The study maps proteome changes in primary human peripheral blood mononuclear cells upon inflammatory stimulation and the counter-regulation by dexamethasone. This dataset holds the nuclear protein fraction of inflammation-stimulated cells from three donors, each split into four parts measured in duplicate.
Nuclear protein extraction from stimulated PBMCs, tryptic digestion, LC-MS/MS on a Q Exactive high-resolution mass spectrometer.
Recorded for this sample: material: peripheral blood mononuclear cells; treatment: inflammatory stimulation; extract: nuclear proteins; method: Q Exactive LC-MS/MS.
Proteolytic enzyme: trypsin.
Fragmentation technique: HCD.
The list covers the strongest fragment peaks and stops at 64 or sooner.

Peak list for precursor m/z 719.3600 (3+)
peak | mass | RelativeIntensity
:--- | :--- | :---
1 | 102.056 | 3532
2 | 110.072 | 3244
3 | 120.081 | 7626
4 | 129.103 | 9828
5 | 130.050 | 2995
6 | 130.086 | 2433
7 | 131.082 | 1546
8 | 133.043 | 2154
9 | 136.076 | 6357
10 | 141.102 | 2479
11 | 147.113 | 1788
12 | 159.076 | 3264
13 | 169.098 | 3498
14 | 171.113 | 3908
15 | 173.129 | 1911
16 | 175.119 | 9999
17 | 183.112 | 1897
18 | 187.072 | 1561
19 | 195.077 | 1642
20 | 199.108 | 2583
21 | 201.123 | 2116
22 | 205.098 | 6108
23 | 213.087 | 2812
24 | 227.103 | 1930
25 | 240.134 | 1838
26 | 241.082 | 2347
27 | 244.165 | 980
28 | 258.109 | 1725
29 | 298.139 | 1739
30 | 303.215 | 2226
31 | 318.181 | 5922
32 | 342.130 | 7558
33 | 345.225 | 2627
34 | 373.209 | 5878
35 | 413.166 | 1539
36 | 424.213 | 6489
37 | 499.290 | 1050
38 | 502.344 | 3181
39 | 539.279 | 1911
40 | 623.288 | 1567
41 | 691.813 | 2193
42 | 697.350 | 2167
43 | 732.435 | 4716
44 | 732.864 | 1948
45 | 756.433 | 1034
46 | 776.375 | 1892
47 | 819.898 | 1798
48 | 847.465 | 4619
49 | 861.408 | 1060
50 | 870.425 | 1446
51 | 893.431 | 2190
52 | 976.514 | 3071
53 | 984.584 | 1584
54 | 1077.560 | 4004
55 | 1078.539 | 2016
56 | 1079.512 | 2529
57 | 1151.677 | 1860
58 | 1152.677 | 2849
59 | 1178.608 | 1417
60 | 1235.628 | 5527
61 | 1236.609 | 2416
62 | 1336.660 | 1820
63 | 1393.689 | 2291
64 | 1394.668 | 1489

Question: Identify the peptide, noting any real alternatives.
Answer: FGIVTSSAGTGTTEDTEAKKR
Probability correct: 90%
Other possibilities: none found

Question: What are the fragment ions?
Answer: E immonium (102.056), F immonium (120.081), y1 (175.119), b2 (205.098), y2 (303.215), b3 (318.181), y4 (502.344), y9++ (539.279), y13++ (697.350), y6 (732.435), y14++ (732.864), y15++ (776.375), y16++ (819.898), y7 (847.465), y17-H2O++ (861.408), y17++ (870.425), y8 (976.514), y9 (1077.560), p++ (1078.539), y10 (1178.608), y11 (1235.628), y12 (1336.660), y13 (1393.689)

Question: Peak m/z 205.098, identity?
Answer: What appears at m/z 205.098 is b2, namely the first 2 residues (FG), charge 1+.